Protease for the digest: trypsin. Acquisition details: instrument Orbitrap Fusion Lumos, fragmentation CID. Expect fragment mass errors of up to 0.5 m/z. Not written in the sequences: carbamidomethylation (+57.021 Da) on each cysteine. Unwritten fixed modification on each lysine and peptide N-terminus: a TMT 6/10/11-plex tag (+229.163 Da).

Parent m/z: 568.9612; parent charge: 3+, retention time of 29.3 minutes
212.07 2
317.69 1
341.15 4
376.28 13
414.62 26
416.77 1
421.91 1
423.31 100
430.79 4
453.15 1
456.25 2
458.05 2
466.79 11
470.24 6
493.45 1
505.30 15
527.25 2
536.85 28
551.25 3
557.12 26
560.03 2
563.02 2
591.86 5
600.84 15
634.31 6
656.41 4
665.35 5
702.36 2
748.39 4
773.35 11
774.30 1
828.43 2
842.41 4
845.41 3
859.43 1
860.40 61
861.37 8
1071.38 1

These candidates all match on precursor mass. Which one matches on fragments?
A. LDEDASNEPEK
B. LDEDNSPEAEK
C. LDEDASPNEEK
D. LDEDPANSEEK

Chosen: C (LDEDASPNEEK).

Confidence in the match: confident
Peak annotations: 376.28 (y1) | 414.62 (y5-NH3^2 or y5-H2O^2) | 423.31 (y5^2) | 430.79 (b6^2) | 466.79 (y6^2) | 470.24 (b7-H2O^2) | 505.30 (y2) | 527.25 (b8-H2O^2) | 563.02 (precursor-H2O^3) | 591.86 (b9-H2O^2) | 600.84 (b9^2) | 634.31 (y3) | 656.41 (b10-H2O^2) | 665.35 (b10^2) | 702.36 (b4) | 748.39 (y4) | 773.35 (b5) | 774.30 (b5 M+1) | 828.43 (y5-NH3) | 842.41 (b6-H2O) | 845.41 (y5) | 860.40 (b6) | 861.37 (b6 M+1)